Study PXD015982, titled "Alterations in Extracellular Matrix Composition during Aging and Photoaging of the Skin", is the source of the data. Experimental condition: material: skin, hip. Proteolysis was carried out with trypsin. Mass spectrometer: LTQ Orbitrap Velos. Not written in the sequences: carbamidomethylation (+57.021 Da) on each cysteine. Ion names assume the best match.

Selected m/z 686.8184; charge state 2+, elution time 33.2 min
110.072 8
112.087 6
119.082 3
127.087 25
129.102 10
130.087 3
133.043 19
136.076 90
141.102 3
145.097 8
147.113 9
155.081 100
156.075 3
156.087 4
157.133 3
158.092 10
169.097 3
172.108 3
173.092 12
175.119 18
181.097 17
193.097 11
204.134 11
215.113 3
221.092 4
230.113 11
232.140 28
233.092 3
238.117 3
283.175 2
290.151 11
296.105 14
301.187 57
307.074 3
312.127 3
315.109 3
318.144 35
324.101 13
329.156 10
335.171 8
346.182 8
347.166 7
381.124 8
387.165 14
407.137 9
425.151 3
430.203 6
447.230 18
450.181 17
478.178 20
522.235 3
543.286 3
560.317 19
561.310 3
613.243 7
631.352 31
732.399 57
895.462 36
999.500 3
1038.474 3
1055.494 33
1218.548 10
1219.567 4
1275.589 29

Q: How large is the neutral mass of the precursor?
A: 1371.622 Da = 2 × (m/z − 1.00728).

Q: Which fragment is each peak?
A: imm R-NH3 = 112.087, a2 = 127.087, imm C(cam) = 133.043, imm Y = 136.076, TA-CO internal = 145.097, b2 = 155.081, b2 13C = 156.087, y1-NH3 = 158.092, TA internal = 173.092, y1 = 175.119, GY-CO internal = 193.097, y2-NH3 = 215.113, GY internal = 221.092, y2 = 232.140, a3 = 290.151, YC-CO internal = 296.105, b3 = 318.144, YC internal = 324.101, y3-NH3 = 329.156, y3 = 346.182, GYC internal = 381.124, CYT-H2O internal = 407.137, CYT internal = 425.151, y4-NH3 = 430.203, y4 = 447.230, a4 = 450.181, b4 = 478.178, y5-NH3 = 543.286, y5 = 560.317, y6 = 631.352, y7 = 732.399, y8 = 895.462, y9-NH3 = 1038.474, y9 = 1055.494, y10 = 1218.548, y11 = 1275.589

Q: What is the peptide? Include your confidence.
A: PGYCYTALTNGR
Est. probability: 99%